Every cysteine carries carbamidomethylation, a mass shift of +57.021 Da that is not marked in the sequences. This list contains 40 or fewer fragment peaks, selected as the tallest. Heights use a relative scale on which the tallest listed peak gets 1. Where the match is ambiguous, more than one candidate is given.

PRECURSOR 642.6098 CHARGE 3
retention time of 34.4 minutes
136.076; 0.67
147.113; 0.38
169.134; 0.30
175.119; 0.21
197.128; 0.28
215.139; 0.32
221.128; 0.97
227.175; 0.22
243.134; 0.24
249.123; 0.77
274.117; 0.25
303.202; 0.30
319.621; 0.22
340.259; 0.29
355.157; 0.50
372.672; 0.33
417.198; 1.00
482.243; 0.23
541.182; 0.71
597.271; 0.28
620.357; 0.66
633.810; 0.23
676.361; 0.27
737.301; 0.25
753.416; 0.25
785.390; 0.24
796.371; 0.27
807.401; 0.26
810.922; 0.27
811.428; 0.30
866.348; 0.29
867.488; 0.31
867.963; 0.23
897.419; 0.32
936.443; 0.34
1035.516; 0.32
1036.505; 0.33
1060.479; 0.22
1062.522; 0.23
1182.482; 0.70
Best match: DGHACPVEYTCNFEVK
Assignment confidence: 0.90
Modified residues: only the fixed ones | Elemental formula: C82H120N22O28S2 | Calculated mass: 1924.8084 Da | Error: -0.4 ppm | Matched intensity: 23% | From protein: VWFC domain-containing protein (PSYICH_LOCUS4087, A0A9P0G5D0) | Residues: 42-57 | Precursor neutral mass: 1924.808 Da
Fragment assignments: 541.182: b5+ | 136.076: Imm-Y | 147.113: y1+ | 897.419: y7+ | 866.348: b8+ | 796.371: y6+ | 737.301: b7+ | 1060.479: y8+ | 319.621: b6++

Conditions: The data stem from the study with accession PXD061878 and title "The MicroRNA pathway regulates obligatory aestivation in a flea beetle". Taxonomy: Psylliodes chrysocephalus. Sample conditions: material: whole body, adult females (pool of 4). The proteins were cleaved with trypsin. These are HCD spectra acquired on Q Exactive.